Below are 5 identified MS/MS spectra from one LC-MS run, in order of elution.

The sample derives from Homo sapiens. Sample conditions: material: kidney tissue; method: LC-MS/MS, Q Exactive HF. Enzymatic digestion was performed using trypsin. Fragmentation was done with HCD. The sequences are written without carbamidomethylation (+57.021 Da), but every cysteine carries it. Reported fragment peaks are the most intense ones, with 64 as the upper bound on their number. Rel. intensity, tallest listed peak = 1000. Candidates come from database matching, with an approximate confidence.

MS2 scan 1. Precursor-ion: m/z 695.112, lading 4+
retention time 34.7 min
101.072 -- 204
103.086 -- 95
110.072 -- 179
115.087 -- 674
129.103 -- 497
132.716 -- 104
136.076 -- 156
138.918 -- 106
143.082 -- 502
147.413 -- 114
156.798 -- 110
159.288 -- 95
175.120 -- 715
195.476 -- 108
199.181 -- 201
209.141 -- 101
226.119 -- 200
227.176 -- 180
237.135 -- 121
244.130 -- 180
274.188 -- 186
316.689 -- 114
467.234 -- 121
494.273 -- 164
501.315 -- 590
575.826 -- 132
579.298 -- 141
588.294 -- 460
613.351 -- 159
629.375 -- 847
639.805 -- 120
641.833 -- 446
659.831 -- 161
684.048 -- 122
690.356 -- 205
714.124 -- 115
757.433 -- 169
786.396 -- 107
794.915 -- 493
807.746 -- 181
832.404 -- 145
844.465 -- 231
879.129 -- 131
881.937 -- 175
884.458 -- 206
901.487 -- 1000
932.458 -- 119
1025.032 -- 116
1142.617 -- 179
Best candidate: AATLHVHSDQKPPHDGALGSQQNLVR isolated at M+1
Certainty: 90%
Mods: none
Molecular formula: C118H190N40O38
Order not fixed by the main ion series: L4-H5, V6-D9, Q10-K11, P12-A17, N23-L24
Marked peaks:
101.072 -- 204 [immonium Q]
103.086 -- 95 [none]
110.072 -- 179 [immonium H]
115.087 -- 674 [a2]
129.103 -- 497 [none]
132.716 -- 104 [none]
136.076 -- 156 [none]
138.918 -- 106 [none]
143.082 -- 502 [b2]
147.413 -- 114 [none]
156.798 -- 110 [none]
159.288 -- 95 [none]
175.120 -- 715 [y1]
195.476 -- 108 [none]
199.181 -- 201 [none]
209.141 -- 101 [internal HV-CO]
226.119 -- 200 [b3-H2O]
227.176 -- 180 [none]
237.135 -- 121 [internal HV]
244.130 -- 180 [b3]
274.188 -- 186 [y2]
316.689 -- 114 [none]
467.234 -- 121 [none]
494.273 -- 164 [b5]
501.315 -- 590 [y4]
575.826 -- 132 [none]
579.298 -- 141 [none]
588.294 -- 460 [b17+++]
613.351 -- 159 [none]
629.375 -- 847 [y5]
639.805 -- 120 [none]
641.833 -- 446 [none]
659.831 -- 161 [none]
684.048 -- 122 [none]
690.356 -- 205 [precursor-H2O++++]
714.124 -- 115 [none]
757.433 -- 169 [y6]
786.396 -- 107 [y15-NH3++]
794.915 -- 493 [y15++]
807.746 -- 181 [none]
832.404 -- 145 [none]
844.465 -- 231 [y7]
879.129 -- 131 [none]
881.937 -- 175 [b17++]
884.458 -- 206 [y8-NH3]
901.487 -- 1000 [y8]
932.458 -- 119 [b9]
1025.032 -- 116 [none]
1142.617 -- 179 [none]

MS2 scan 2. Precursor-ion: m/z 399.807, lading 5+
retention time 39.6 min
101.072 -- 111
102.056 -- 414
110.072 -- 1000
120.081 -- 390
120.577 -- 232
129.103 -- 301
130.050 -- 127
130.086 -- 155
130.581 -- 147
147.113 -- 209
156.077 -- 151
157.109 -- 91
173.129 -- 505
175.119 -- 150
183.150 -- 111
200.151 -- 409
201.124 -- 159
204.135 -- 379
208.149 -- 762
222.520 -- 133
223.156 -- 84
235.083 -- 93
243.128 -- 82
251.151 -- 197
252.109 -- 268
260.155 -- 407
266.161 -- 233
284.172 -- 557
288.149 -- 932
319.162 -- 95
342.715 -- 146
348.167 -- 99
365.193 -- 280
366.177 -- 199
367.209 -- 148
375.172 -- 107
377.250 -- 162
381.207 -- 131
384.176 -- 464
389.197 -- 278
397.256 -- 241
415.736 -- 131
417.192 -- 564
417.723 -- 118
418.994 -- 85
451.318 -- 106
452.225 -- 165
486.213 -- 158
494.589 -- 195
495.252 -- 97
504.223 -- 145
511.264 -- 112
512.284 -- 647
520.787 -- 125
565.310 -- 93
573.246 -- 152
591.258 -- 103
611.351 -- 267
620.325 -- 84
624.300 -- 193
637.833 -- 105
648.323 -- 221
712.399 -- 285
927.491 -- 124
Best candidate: RMESSINHISQTVDIHK
Certainty: 99%
Mods: none
Molecular formula: C83H139N27O28S
Order not fixed by the main ion series: R1-M2, I6-H8, S10-Q11
Marked peaks:
101.072 -- 111 [immonium Q]
102.056 -- 414 [immonium E]
110.072 -- 1000 [immonium H]
120.081 -- 390 [none]
120.577 -- 232 [none]
129.103 -- 301 [y1-H2O]
130.050 -- 127 [none]
130.086 -- 155 [y1-NH3]
130.581 -- 147 [none]
147.113 -- 209 [y1]
156.077 -- 151 [none]
157.109 -- 91 [none]
173.129 -- 505 [internal SI-CO]
175.119 -- 150 [none]
183.150 -- 111 [none]
200.151 -- 409 [none]
201.124 -- 159 [internal SI]
204.135 -- 379 [none]
208.149 -- 762 [none]
222.520 -- 133 [none]
223.156 -- 84 [internal HI-CO]
235.083 -- 93 [none]
243.128 -- 82 [none]
251.151 -- 197 [internal HI]
252.109 -- 268 [internal NH]
260.155 -- 407 [a2]
266.161 -- 233 [y2-H2O]
284.172 -- 557 [y2]
288.149 -- 932 [b2]
319.162 -- 95 [none]
342.715 -- 146 [none]
348.167 -- 99 [none]
365.193 -- 280 [internal INH]
366.177 -- 199 [internal DIH]
367.209 -- 148 [none]
375.172 -- 107 [none]
377.250 -- 162 [none]
381.207 -- 131 [none]
384.176 -- 464 [none]
389.197 -- 278 [a3]
397.256 -- 241 [y3]
415.736 -- 131 [none]
417.192 -- 564 [b3]
417.723 -- 118 [none]
418.994 -- 85 [none]
451.318 -- 106 [none]
452.225 -- 165 [internal SINH]
486.213 -- 158 [b4-H2O]
494.589 -- 195 [none]
495.252 -- 97 [b13+++]
504.223 -- 145 [b4]
511.264 -- 112 [none]
512.284 -- 647 [y4]
520.787 -- 125 [y9++]
565.310 -- 93 [none]
573.246 -- 152 [b5-H2O]
591.258 -- 103 [b5]
611.351 -- 267 [y5]
620.325 -- 84 [none]
624.300 -- 193 [none]
637.833 -- 105 [y11-NH3++]
648.323 -- 221 [none]
712.399 -- 285 [y6]
927.491 -- 124 [y8]

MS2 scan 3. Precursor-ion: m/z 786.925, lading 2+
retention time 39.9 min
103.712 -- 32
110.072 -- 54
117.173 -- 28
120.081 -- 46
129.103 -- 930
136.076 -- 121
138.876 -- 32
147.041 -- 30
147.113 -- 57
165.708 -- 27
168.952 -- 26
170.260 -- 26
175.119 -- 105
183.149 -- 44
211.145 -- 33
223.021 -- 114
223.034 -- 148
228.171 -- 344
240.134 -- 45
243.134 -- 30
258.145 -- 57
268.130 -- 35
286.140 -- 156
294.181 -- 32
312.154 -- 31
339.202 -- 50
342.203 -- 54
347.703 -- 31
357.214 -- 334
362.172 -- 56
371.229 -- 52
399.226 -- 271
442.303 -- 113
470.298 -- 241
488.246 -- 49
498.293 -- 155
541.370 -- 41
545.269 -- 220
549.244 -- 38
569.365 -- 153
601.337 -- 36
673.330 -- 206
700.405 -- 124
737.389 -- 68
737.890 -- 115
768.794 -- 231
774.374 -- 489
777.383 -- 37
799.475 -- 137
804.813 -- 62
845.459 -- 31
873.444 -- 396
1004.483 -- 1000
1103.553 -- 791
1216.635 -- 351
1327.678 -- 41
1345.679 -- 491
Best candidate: VKEIVMVTQGPSER
Certainty: 99%
Mods: none
Molecular formula: C67H117N19O22S
Order not fixed by the main ion series: P11-E13
Marked peaks:
103.712 -- 32 [none]
110.072 -- 54 [none]
117.173 -- 28 [none]
120.081 -- 46 [none]
129.103 -- 930 [none]
136.076 -- 121 [none]
138.876 -- 32 [none]
147.041 -- 30 [none]
147.113 -- 57 [none]
165.708 -- 27 [none]
168.952 -- 26 [none]
170.260 -- 26 [none]
175.119 -- 105 [y1]
183.149 -- 44 [none]
211.145 -- 33 [b2-NH3]
223.021 -- 114 [none]
223.034 -- 148 [none]
228.171 -- 344 [b2]
240.134 -- 45 [internal KE-H2O]
243.134 -- 30 [internal EI]
258.145 -- 57 [internal KE]
268.130 -- 35 [none]
286.140 -- 156 [none]
294.181 -- 32 [none]
312.154 -- 31 [none]
339.202 -- 50 [b3-H2O]
342.203 -- 54 [internal EIV]
347.703 -- 31 [none]
357.214 -- 334 [b3]
362.172 -- 56 [none]
371.229 -- 52 [internal KEI]
399.226 -- 271 [none]
442.303 -- 113 [a4]
470.298 -- 241 [b4]
488.246 -- 49 [y4]
498.293 -- 155 [none]
541.370 -- 41 [a5]
545.269 -- 220 [y5]
549.244 -- 38 [none]
569.365 -- 153 [b5]
601.337 -- 36 [none]
673.330 -- 206 [y6]
700.405 -- 124 [b6]
737.389 -- 68 [y13++]
737.890 -- 115 [y13++ 13C]
768.794 -- 231 [none]
774.374 -- 489 [y7]
777.383 -- 37 [none]
799.475 -- 137 [b7]
804.813 -- 62 [none]
845.459 -- 31 [none]
873.444 -- 396 [y8]
1004.483 -- 1000 [y9]
1103.553 -- 791 [y10]
1216.635 -- 351 [y11]
1327.678 -- 41 [y12-H2O]
1345.679 -- 491 [y12]

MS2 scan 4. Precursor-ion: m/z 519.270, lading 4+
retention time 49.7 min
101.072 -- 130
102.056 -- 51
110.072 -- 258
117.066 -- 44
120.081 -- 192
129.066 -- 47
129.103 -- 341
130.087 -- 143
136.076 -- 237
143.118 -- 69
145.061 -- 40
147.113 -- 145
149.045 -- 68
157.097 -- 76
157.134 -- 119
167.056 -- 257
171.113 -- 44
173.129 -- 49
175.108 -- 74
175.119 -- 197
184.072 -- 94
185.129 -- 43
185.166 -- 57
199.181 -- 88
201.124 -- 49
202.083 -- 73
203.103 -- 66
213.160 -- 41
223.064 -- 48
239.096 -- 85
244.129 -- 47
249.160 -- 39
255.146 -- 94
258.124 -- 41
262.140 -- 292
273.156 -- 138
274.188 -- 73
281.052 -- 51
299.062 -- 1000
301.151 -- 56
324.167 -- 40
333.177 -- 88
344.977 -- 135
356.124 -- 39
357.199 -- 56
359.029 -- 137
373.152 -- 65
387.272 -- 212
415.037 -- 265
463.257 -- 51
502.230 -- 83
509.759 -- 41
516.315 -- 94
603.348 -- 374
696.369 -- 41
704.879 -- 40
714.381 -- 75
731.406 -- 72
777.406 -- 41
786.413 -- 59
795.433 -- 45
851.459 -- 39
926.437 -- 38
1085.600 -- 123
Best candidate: GSGVTTYSVHPGTVQSELVR
Certainty: 99%
Mods: none
Molecular formula: C89H144N26O31
Order not fixed by the main ion series: G1-S2, S8-H10, P11-V14
Marked peaks:
101.072 -- 130 [immonium Q]
102.056 -- 51 [immonium E]
110.072 -- 258 [immonium H]
117.066 -- 44 [a2]
120.081 -- 192 [none]
129.066 -- 47 [none]
129.103 -- 341 [none]
130.087 -- 143 [none]
136.076 -- 237 [immonium Y]
143.118 -- 69 [none]
145.061 -- 40 [b2]
147.113 -- 145 [none]
149.045 -- 68 [none]
157.097 -- 76 [none]
157.134 -- 119 [none]
167.056 -- 257 [none]
171.113 -- 44 [none]
173.129 -- 49 [none]
175.108 -- 74 [none]
175.119 -- 197 [y1]
184.072 -- 94 [b3-H2O]
185.129 -- 43 [none]
185.166 -- 57 [none]
199.181 -- 88 [none]
201.124 -- 49 [none]
202.083 -- 73 [b3]
203.103 -- 66 [none]
213.160 -- 41 [none]
223.064 -- 48 [none]
239.096 -- 85 [none]
244.129 -- 47 [internal SGV]
249.160 -- 39 [none]
255.146 -- 94 [none]
258.124 -- 41 [none]
262.140 -- 292 [none]
273.156 -- 138 [a4]
274.188 -- 73 [y2]
281.052 -- 51 [none]
299.062 -- 1000 [none]
301.151 -- 56 [b4]
324.167 -- 40 [internal SVH]
333.177 -- 88 [none]
344.977 -- 135 [none]
356.124 -- 39 [none]
357.199 -- 56 [y6-H2O++]
359.029 -- 137 [none]
373.152 -- 65 [none]
387.272 -- 212 [y3]
415.037 -- 265 [none]
463.257 -- 51 [none]
502.230 -- 83 [none]
509.759 -- 41 [none]
516.315 -- 94 [y4]
603.348 -- 374 [y5]
696.369 -- 41 [y13-NH3++]
704.879 -- 40 [y13++]
714.381 -- 75 [y6-NH3]
731.406 -- 72 [y6]
777.406 -- 41 [y14-H2O++]
786.413 -- 59 [y14++]
795.433 -- 45 [none]
851.459 -- 39 [none]
926.437 -- 38 [none]
1085.600 -- 123 [y10]

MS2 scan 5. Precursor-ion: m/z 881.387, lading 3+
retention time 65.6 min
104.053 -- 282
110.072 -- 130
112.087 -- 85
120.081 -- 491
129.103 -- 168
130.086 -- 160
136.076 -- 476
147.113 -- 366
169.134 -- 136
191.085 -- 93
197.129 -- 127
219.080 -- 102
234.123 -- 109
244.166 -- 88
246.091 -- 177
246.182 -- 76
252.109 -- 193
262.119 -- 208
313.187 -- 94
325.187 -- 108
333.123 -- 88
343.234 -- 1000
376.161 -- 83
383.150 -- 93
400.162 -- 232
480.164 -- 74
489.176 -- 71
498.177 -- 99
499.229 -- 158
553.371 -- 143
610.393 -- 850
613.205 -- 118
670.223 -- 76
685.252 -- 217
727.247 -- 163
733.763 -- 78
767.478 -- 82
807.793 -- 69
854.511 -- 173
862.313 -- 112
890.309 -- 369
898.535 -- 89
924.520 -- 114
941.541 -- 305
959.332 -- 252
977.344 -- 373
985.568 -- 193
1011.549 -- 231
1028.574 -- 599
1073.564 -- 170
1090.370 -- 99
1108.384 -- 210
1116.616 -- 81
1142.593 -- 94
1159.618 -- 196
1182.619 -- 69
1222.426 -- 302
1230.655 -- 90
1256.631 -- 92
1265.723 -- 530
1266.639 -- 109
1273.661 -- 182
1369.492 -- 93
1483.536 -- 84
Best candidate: GGHMDDGGYSMNFNMSSSR[Deamidated]GPLPVK
Certainty: 99%
Mods: citrullination on R19
Molecular formula: C110H168N32O38S3
Order not fixed by the main ion series: G1-H3, P21-L22
Marked peaks:
104.053 -- 282 [immonium M]
110.072 -- 130 [immonium H]
112.087 -- 85 [none]
120.081 -- 491 [immonium F]
129.103 -- 168 [y1-H2O]
130.086 -- 160 [y1-NH3]
136.076 -- 476 [immonium Y]
147.113 -- 366 [y1]
169.134 -- 136 [internal PV-CO]
191.085 -- 93 [internal SM-CO]
197.129 -- 127 [internal PV]
219.080 -- 102 [internal SM]
234.123 -- 109 [internal NF-CO]
244.166 -- 88 [none]
246.091 -- 177 [internal MN]
246.182 -- 76 [y2]
252.109 -- 193 [b3]
262.119 -- 208 [internal NF]
313.187 -- 94 [none]
325.187 -- 108 [none]
333.123 -- 88 [internal SMN]
343.234 -- 1000 [y3]
376.161 -- 83 [internal NFN]
383.150 -- 93 [b4]
400.162 -- 232 [none]
480.164 -- 74 [b5-H2O]
489.176 -- 71 [b10++]
498.177 -- 99 [b5]
499.229 -- 158 [none]
553.371 -- 143 [y5]
610.393 -- 850 [y6]
613.205 -- 118 [b6]
670.223 -- 76 [b7]
685.252 -- 217 [b13++]
727.247 -- 163 [b8]
733.763 -- 78 [b14-NH3++]
767.478 -- 82 [y7]
807.793 -- 69 [b15++]
854.511 -- 173 [y8]
862.313 -- 112 [a9]
890.309 -- 369 [b9]
898.535 -- 89 [none]
924.520 -- 114 [y9-NH3]
941.541 -- 305 [y9]
959.332 -- 252 [b10-H2O]
977.344 -- 373 [b10]
985.568 -- 193 [none]
1011.549 -- 231 [y10-NH3]
1028.574 -- 599 [y10]
1073.564 -- 170 [none]
1090.370 -- 99 [b11-H2O]
1108.384 -- 210 [b11]
1116.616 -- 81 [none]
1142.593 -- 94 [y11-NH3]
1159.618 -- 196 [y11]
1182.619 -- 69 [none]
1222.426 -- 302 [b12]
1230.655 -- 90 [none]
1256.631 -- 92 [y12-NH3]
1265.723 -- 530 [none]
1266.639 -- 109 [none]
1273.661 -- 182 [y12]
1369.492 -- 93 [b13]
1483.536 -- 84 [b14]